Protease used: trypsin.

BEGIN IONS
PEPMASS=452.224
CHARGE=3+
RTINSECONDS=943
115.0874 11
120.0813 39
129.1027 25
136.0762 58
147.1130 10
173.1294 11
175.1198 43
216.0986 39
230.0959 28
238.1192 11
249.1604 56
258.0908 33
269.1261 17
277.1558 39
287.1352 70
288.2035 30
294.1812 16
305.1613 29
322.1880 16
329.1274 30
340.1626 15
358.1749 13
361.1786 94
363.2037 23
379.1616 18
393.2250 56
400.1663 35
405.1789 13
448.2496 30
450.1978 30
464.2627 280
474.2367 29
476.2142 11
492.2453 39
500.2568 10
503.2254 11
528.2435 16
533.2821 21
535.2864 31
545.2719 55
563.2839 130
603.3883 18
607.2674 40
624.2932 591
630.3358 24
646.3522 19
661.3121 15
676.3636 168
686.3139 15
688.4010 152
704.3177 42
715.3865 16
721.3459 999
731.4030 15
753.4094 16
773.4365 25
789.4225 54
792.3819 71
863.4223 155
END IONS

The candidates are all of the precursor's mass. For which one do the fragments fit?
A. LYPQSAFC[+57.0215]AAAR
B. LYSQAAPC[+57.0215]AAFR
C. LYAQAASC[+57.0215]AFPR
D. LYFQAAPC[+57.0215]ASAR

It's B: LYSQAAPC[+57.0215]AAFR. The b and y ions that match come to 2 for A, 12 for B, 2 for C and 3 for D.

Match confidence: 0.99
Matched peaks:
m/z 120.0813: Imm-F
m/z 136.0762: Imm-Y
m/z 175.1198: y1+
m/z 216.0986: internal SQ
m/z 230.0959: internal PC[+57.0215]-CO
m/z 249.1604: a2+
m/z 258.0908: internal PC[+57.0215]
m/z 269.1261: internal SQA-H2O
m/z 277.1558: b2+
m/z 287.1352: internal SQA
m/z 305.1613: y2-NH3+
m/z 322.1880: y2+
m/z 329.1274: internal APC[+57.0215]
m/z 358.1749: internal SQAA
m/z 361.1786: y6++
m/z 379.1616: internal YSQ
m/z 393.2250: y3+
m/z 400.1663: internal AAPC[+57.0215]
m/z 450.1978: internal YSQA
m/z 464.2627: y4+
m/z 474.2367: b4-H2O+
m/z 492.2453: b4+
m/z 535.2864: a5+
m/z 545.2719: b5-H2O+
m/z 563.2839: b5+
m/z 607.2674: y5-NH3+
m/z 624.2932: y5+
m/z 704.3177: y6-NH3+
m/z 721.3459: y6+
m/z 792.3819: y7+
m/z 863.4223: y8+